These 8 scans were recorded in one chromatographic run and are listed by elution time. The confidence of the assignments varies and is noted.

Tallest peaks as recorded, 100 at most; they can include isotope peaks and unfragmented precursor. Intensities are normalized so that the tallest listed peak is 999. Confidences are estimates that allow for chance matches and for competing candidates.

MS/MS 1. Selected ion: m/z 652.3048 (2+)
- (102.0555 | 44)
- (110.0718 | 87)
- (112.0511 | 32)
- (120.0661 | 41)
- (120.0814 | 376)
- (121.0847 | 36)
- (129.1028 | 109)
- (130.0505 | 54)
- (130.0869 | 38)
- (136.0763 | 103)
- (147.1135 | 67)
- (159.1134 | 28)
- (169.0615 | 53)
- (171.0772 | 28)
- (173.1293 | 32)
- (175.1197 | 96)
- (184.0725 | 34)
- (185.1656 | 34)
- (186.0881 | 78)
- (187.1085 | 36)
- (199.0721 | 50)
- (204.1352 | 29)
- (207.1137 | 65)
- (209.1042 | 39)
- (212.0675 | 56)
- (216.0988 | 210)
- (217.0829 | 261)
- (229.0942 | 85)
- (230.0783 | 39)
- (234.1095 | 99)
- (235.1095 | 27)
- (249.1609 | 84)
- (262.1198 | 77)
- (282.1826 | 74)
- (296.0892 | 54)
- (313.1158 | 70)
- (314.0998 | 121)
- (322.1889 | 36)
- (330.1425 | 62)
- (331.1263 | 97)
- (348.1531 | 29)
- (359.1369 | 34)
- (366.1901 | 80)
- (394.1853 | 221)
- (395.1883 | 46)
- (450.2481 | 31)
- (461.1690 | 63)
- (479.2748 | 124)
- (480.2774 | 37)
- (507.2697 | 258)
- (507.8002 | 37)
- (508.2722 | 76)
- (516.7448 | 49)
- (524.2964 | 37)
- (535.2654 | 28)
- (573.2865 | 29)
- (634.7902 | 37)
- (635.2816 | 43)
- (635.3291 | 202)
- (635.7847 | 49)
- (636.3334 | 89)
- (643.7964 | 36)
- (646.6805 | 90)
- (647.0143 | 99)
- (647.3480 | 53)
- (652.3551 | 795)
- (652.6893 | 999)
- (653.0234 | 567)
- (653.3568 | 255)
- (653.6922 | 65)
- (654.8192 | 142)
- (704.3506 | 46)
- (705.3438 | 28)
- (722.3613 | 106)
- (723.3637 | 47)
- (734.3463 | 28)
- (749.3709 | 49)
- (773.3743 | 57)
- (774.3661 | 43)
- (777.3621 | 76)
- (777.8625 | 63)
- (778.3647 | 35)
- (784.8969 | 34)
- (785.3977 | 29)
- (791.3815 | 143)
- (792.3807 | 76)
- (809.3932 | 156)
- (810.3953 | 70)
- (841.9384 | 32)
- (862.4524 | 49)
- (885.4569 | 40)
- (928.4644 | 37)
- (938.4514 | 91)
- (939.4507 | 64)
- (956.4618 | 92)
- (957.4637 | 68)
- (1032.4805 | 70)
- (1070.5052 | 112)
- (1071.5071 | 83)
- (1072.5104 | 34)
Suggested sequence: GQAHIQSSFNNT [high]
Peak identities: y1-H2O+ 102.06, immonium H 110.07, y1+ 120.07, immonium F 120.08, immonium F isotope 121.08, b2-NH3+ 169.06, b2+ 186.09, internal SF-CO 207.11, internal AH 209.10, y2-H2O+ 216.10, y2-NH3+ 217.08, internal NN 229.09, y2+ 234.11, internal SF 235.11, internal FN 262.12, internal AHI 322.19, y3-H2O+ 330.14, y3-NH3+ 331.13, y3+ 348.15, a4+ 366.19, b4+ 394.19, b4+ isotope 395.19, internal QAHI 450.25, a5+ 479.27, a5+ isotope 480.28, b5+ 507.27, b5+ isotope 508.27, b6+ 635.33, b6+ isotope 636.33, p-NH3++ 643.80, b7-H2O+ 704.35, b7+ 722.36, b7+ isotope 723.36, b8-H2O+ 791.38, b8-H2O+ isotope 792.38, b8+ 809.39, b8+ isotope 810.40, a9+ 928.46, b9-H2O+ 938.45, b9-H2O+ isotope 939.45, b9+ 956.46, b9+ isotope 957.46, b10+ 1070.51, b10+ isotope 1071.51, b10+ 2nd isotope 1072.51

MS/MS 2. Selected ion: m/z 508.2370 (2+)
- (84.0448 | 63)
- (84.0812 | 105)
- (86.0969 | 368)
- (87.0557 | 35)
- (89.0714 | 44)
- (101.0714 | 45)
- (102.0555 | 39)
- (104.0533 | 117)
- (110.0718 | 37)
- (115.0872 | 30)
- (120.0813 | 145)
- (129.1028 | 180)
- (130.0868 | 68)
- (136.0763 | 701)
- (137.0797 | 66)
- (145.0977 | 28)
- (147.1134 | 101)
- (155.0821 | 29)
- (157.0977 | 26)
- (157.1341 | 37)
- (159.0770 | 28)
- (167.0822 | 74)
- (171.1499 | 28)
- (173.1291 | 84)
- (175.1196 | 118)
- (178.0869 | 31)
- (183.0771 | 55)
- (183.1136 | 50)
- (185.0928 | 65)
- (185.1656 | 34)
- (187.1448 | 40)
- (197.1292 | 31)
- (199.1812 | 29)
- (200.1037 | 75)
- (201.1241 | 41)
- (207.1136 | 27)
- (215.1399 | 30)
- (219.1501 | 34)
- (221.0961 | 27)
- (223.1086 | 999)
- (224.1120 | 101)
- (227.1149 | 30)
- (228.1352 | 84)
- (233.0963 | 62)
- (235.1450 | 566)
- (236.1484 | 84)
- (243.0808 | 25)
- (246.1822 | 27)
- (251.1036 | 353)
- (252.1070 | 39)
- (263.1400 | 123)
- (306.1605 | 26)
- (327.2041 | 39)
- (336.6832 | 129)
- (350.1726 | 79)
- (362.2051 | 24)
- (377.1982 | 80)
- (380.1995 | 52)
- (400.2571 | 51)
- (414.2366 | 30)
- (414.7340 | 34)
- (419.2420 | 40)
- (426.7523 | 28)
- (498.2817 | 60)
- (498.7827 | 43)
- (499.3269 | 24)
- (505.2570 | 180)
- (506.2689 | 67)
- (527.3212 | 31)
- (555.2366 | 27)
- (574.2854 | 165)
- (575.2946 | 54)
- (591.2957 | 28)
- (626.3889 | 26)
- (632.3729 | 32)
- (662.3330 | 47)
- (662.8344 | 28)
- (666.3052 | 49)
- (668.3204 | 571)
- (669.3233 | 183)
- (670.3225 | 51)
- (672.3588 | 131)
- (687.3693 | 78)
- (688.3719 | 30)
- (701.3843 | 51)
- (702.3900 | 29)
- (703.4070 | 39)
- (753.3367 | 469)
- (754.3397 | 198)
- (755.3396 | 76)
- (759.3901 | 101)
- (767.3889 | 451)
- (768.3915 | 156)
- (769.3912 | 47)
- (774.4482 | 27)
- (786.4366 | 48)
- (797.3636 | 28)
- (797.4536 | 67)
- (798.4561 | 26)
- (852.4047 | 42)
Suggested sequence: YVSC[+57.0215]SPFR [medium]
Peak identities: immonium F 120.08, immonium Y 136.08, immonium Y isotope 137.08, y1+ 175.12, a2+ 235.15, a2+ isotope 236.15, b2+ 263.14, b3+ 350.17, y3+ 419.24, y4+ 506.27, y5+ 666.31, y6+ 753.34, y6+ isotope 754.34, y6+ 2nd isotope 755.34, y7+ 852.40

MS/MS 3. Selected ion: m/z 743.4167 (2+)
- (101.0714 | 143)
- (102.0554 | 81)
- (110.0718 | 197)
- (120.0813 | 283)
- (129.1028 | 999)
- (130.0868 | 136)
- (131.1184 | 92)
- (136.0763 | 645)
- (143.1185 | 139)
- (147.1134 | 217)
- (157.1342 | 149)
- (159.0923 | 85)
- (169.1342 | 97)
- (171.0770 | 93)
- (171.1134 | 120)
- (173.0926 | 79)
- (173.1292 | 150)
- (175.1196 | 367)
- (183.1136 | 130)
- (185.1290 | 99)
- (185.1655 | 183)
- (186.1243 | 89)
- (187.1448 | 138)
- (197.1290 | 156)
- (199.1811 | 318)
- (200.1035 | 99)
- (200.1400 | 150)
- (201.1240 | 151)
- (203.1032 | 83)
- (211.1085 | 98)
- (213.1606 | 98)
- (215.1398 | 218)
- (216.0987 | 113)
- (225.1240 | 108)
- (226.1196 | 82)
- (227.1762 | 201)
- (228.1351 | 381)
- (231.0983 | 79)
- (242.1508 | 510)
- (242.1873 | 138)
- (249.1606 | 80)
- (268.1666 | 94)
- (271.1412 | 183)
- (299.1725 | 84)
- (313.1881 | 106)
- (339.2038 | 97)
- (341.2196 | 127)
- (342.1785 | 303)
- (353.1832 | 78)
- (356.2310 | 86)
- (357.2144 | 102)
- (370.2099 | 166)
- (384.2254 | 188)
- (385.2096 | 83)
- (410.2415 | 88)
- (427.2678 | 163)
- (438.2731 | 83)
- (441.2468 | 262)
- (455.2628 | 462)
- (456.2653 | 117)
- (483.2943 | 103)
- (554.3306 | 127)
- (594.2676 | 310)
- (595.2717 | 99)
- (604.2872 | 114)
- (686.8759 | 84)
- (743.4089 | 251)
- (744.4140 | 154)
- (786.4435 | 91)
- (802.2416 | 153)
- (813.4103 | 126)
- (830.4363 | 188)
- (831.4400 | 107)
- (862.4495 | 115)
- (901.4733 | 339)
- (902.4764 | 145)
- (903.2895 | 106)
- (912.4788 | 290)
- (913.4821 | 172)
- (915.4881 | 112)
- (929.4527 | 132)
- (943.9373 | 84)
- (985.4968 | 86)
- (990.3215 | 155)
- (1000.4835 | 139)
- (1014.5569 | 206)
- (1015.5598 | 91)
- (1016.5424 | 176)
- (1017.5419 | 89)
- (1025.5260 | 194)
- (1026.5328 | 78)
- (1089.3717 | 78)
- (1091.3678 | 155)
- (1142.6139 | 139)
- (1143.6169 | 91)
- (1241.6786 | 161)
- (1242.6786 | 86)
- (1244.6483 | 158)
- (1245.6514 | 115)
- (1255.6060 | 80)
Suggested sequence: QAVALMMAVLNPPK with an M+3 precursor [medium]
Peak identities: a1+ 101.07, y1-H2O+ 129.10, y1-NH3+ 130.09, y1+ 147.11, b2+ 200.10, b3+ 299.17, y3+ 341.22, b4-NH3+ 353.18, b4+ 370.21, y4+ 455.26, y4+ isotope 456.27, b5+ 483.29, b9+ 915.49, b11+ 1142.61, b11+ isotope 1143.62

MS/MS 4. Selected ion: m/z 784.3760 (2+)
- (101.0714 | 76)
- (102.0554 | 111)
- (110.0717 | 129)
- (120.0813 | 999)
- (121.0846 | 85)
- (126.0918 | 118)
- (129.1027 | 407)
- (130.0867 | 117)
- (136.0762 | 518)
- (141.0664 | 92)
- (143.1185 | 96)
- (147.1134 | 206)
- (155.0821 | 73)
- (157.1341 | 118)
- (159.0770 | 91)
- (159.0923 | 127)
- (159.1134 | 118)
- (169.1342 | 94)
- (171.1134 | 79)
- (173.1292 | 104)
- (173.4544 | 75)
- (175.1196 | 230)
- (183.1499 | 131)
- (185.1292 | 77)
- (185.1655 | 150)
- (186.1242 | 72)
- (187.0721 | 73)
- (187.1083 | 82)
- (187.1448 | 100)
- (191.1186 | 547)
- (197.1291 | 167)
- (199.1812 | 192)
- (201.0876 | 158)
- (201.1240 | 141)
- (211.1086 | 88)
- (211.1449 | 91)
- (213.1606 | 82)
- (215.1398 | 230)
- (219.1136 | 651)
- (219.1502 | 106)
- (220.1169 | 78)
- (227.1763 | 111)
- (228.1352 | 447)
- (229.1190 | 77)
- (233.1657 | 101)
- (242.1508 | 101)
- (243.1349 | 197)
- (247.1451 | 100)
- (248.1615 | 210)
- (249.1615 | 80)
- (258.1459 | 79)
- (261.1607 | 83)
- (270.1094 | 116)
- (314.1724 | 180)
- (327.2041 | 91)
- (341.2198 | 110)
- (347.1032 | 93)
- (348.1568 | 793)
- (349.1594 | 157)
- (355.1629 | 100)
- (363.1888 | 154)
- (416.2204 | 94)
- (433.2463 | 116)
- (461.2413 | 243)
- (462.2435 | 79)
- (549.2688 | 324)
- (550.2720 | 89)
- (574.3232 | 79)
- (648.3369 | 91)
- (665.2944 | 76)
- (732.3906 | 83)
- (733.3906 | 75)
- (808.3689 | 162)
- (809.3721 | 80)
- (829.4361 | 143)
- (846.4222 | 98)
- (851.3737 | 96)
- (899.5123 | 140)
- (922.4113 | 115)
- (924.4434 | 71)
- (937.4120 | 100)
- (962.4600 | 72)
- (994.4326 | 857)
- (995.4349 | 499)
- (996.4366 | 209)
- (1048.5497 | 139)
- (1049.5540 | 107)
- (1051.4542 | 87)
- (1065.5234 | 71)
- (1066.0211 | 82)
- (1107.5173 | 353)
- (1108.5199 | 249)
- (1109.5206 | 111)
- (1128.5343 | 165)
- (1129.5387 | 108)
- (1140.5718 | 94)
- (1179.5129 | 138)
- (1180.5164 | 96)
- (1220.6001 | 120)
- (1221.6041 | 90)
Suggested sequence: unknown

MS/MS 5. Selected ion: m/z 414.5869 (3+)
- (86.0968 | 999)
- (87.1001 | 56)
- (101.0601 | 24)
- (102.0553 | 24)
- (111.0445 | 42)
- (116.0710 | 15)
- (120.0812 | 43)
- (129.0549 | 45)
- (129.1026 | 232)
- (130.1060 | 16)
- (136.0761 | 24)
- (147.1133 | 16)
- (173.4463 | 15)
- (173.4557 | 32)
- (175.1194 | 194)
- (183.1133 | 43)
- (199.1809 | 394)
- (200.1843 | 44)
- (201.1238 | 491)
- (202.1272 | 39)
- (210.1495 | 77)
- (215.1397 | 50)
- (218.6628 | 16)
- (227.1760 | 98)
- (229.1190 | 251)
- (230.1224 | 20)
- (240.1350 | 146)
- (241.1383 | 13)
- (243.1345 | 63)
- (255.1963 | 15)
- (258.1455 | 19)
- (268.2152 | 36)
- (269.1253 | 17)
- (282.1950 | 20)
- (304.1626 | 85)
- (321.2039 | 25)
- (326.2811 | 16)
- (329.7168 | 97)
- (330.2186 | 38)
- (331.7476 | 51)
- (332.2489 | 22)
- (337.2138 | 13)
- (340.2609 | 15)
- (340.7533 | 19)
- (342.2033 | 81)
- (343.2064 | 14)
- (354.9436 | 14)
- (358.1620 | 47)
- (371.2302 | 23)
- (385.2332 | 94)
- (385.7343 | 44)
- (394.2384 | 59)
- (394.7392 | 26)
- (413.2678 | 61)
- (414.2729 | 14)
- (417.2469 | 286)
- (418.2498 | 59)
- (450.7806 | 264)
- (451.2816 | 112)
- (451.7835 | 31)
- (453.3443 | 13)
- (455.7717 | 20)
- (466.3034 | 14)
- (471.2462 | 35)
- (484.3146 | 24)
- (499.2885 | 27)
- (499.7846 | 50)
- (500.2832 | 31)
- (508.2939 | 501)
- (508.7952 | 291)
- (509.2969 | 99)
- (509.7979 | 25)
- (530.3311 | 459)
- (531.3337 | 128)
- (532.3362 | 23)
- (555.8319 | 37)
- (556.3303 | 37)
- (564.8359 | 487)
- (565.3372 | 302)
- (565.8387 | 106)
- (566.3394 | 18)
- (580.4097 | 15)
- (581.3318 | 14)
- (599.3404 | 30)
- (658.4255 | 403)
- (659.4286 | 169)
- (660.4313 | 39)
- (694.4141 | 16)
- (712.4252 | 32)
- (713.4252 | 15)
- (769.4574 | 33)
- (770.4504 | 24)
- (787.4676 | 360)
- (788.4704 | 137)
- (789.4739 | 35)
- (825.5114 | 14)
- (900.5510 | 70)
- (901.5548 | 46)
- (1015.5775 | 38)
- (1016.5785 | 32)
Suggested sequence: no reliable match

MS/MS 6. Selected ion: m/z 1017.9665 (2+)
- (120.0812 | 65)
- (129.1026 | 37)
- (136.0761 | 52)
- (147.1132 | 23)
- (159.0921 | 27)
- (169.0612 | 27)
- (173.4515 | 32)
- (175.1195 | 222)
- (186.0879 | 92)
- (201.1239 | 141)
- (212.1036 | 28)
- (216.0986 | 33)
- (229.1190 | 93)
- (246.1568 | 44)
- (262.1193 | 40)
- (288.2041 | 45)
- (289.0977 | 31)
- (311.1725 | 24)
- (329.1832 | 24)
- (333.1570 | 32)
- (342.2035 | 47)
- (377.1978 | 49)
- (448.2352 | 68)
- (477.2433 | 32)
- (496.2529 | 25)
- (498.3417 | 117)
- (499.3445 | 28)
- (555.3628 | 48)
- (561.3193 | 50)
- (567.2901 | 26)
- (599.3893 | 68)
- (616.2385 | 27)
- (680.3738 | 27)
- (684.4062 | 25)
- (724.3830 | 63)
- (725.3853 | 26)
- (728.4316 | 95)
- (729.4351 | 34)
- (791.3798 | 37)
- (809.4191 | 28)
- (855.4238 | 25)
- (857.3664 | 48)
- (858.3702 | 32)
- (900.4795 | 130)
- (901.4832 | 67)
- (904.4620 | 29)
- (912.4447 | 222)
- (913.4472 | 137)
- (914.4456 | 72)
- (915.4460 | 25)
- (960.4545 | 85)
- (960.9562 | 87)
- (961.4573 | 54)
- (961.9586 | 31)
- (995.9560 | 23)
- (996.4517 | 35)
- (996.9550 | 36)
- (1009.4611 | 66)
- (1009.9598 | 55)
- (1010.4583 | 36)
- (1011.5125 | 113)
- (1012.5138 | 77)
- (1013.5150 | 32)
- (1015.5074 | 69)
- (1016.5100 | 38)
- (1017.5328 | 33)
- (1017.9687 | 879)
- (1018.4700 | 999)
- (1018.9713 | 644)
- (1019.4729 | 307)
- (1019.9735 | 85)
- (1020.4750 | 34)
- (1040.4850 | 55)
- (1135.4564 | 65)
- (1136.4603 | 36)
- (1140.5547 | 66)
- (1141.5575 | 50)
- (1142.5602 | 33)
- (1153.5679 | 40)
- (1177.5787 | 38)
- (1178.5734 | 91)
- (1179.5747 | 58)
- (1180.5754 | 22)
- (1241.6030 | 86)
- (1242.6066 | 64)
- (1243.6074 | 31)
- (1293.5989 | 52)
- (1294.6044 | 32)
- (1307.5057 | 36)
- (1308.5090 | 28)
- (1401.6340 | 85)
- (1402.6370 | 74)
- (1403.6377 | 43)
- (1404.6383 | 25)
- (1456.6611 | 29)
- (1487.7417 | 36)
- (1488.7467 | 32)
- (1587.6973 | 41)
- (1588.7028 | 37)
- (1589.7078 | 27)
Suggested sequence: no peptide assigned

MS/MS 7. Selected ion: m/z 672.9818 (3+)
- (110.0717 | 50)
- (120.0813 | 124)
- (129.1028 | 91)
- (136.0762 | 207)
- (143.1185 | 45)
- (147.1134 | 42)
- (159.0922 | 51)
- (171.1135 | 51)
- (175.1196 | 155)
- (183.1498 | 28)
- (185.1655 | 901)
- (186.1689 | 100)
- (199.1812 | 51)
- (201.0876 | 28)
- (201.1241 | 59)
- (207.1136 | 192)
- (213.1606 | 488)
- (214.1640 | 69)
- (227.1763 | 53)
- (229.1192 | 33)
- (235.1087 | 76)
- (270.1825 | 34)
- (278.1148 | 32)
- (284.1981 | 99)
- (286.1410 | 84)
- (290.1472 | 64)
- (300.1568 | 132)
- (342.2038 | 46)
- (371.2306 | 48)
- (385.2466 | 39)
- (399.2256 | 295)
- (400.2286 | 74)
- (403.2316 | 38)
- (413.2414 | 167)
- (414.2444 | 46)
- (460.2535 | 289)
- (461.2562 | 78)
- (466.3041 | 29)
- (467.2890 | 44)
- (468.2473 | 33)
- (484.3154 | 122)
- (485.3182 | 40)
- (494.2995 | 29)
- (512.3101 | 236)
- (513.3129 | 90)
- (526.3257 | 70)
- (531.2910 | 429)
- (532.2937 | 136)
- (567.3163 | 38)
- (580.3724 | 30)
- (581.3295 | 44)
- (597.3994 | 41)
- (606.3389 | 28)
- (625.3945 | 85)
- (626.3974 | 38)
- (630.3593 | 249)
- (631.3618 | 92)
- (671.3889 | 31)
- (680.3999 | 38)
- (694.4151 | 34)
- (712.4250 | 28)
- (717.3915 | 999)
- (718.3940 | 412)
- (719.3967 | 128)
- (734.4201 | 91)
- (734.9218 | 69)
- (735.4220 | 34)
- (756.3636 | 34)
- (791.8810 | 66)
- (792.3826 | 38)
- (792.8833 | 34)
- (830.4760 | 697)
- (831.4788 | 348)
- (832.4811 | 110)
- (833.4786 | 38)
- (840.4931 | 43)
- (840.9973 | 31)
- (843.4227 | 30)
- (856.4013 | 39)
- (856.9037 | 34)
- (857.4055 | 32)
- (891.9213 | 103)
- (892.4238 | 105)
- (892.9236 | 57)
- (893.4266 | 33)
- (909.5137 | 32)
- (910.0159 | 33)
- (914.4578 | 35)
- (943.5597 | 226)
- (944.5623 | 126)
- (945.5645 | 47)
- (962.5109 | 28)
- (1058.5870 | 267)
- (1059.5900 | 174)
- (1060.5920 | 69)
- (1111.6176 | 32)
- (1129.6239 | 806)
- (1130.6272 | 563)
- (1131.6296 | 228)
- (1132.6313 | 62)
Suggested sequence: no reliable match

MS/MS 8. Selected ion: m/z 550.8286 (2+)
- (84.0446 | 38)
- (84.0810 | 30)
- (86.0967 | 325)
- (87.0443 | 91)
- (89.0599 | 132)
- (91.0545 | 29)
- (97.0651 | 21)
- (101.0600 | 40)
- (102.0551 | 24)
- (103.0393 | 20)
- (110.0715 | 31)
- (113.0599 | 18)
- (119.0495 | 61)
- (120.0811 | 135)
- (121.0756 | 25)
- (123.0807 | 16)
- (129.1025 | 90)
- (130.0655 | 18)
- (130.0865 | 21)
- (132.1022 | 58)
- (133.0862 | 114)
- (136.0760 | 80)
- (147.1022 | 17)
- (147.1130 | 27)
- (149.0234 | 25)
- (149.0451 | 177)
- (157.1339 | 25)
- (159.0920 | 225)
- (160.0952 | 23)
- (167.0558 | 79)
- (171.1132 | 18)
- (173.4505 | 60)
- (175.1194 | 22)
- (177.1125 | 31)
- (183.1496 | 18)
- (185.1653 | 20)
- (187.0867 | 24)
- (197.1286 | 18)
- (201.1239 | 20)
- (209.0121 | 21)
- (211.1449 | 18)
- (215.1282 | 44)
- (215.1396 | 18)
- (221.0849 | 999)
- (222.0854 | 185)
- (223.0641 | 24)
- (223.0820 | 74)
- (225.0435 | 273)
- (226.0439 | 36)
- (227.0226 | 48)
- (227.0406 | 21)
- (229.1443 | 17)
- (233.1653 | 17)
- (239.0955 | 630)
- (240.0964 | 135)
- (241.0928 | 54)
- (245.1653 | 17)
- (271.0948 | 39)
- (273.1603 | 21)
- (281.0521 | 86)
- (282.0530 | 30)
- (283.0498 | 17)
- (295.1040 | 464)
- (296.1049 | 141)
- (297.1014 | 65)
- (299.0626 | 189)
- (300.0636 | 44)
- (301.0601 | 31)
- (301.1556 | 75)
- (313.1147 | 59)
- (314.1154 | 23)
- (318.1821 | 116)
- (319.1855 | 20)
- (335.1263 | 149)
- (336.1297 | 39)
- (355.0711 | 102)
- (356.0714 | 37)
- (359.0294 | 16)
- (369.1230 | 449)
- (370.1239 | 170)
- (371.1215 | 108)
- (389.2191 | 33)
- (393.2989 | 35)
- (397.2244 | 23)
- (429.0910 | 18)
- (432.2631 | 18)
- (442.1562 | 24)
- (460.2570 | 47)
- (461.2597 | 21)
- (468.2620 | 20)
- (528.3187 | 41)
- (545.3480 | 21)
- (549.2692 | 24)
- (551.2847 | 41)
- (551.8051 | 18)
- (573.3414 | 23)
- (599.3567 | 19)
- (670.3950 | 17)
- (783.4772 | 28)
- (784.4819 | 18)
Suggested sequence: IGFLAAPLWL [medium]
Peak identities: immonium L/I 86.10, immonium F 120.08, y1+ 132.10, immonium W 159.09, immonium W isotope 160.10, b2+ 171.11, b3+ 318.18, b3+ isotope 319.19, y4+ 528.32, a6+ 545.35, b6+ 573.34, y5+ 599.36, b7+ 670.40, b8+ 783.48, b8+ isotope 784.48

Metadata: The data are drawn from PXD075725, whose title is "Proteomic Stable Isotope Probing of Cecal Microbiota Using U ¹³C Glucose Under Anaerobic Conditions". Sample details: organism: mouse cecal microbiota; treatment: 100% U-13C glucose labelling; medium: deoxygenated M9 medium with 0.3 g/L sodium thioglycolate; setting: anaerobic incubation. Proteolysis was carried out with trypsin. Mass spectrometer Orbitrap Fusion Lumos, fragmentation HCD.